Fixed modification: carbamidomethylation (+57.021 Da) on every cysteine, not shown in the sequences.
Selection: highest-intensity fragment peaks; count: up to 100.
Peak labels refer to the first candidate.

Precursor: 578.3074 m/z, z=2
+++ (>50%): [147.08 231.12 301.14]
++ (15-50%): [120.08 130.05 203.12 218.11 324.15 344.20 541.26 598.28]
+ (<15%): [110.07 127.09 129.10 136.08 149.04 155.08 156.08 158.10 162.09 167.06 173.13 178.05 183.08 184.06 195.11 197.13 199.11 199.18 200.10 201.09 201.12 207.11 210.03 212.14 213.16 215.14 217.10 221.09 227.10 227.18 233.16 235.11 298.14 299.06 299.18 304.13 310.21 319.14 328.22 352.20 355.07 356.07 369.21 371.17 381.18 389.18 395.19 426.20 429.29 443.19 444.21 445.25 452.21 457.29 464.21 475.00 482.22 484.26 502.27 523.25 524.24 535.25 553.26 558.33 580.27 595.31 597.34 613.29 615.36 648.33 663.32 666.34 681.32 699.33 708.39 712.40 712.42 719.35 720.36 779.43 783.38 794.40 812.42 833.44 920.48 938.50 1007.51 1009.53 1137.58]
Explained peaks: y1 147.08, y2 218.11, y4 444.21, y5 541.26, y6 598.28, y7 699.33, y8 812.42, b2 231.12, b3 344.20, b4 457.29, b5 558.33, b6 615.36, b7 712.40, b9 938.50, b10 1009.53, y1-NH3 130.05, y2-H2O 200.10, y2-NH3 201.09, y4-H2O 426.20, y5-H2O 523.25, y5-NH3 524.24, y6-H2O 580.27, y7-H2O 681.32, y8-H2O 794.40, b6-H2O 597.34, a2 203.12, a4 429.29, int(GP-CO) 127.09, int(GP) 155.08, int(PP) 195.11, int(IT-H2O) 197.13, int(PE-CO) 199.11, int(II-CO) 199.18, int(VI) 213.16, int(IT) 215.14, int(PE) 227.10, int(II) 227.18, int(PEA) 298.14, int(IIT-H2O) 310.21, int(PPE) 324.15, int(IIT) 328.22, int(ITGP) 369.21, int(GPPE) 381.18, int(PPEA) 395.19
Leading candidate: MVIITGPPEAQ
Assignment confidence: very high
Not ruled out: -
Modifications: none
Chemical formula: C51H86N12O16S
Calculated mass: 1154.6005 Da
Matched intensity: 61%
Backbone bonds with an ion: 8 of 10
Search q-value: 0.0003
Specificity: one end was not made by the enzyme
Order not fixed by the main ion series: M1-V2, P8-E9

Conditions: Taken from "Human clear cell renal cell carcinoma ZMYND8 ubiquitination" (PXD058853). Organism: Homo sapiens. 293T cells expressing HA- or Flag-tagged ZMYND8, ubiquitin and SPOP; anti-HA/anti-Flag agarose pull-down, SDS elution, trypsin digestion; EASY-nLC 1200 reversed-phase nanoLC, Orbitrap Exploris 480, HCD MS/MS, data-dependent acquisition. Conditions of this sample: strain: HEK293T; material: cell lysate immunoprecipitate; genotype: overexpression of tagged ZMYND8, ubiquitin and SPOP. Protease used: trypsin. Multiply charged fragments may be listed at their singly charged m/z, since the data were charge-deconvoluted.